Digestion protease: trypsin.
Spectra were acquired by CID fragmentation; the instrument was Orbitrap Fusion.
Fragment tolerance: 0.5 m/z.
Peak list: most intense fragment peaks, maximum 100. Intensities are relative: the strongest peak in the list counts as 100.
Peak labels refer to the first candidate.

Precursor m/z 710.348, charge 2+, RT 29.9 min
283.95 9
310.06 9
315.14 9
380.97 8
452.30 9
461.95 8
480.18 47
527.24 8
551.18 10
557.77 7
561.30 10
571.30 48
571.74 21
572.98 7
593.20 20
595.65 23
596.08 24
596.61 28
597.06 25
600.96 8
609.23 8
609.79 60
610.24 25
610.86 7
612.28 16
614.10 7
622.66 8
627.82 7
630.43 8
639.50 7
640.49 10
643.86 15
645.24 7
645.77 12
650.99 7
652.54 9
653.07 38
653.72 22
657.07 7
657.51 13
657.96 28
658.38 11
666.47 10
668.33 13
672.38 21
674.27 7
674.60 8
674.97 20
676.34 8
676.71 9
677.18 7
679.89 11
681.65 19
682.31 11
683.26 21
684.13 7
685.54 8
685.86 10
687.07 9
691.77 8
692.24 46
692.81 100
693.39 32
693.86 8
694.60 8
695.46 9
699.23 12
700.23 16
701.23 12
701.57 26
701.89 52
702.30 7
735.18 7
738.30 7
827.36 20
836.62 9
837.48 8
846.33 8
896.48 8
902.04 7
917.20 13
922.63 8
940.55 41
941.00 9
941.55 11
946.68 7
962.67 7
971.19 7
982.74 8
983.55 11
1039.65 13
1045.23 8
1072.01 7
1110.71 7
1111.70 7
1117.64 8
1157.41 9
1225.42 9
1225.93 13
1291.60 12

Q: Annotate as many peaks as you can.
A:
| m/z | ion |
|---|---|
| 612.28 | y6 |
| 699.23 | y7 +S |
| 827.36 | y8 +Q |
| 940.55 | y9 +I |
| 1039.65 | y10 +V |
| 310.06 | b3 +GHD |
| 480.18 | b5 +AV |
| 593.20 | b6 +I |
| 452.30 | a5 |
| 682.31 | y7-NH3 or y13^2 |
| 701.57 | precursor-H2O^2 |

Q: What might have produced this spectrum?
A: GHDAVIQSYTGSGK
Conf.: 99%

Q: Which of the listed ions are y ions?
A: y6, y7, y8, y9 and y10.

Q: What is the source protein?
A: DEAD-box ATP-dependent RNA helicase 47, mitochondrial (RH47, Q8W4E1), residues 147 to 160; it is shared, with other genes numbering 3.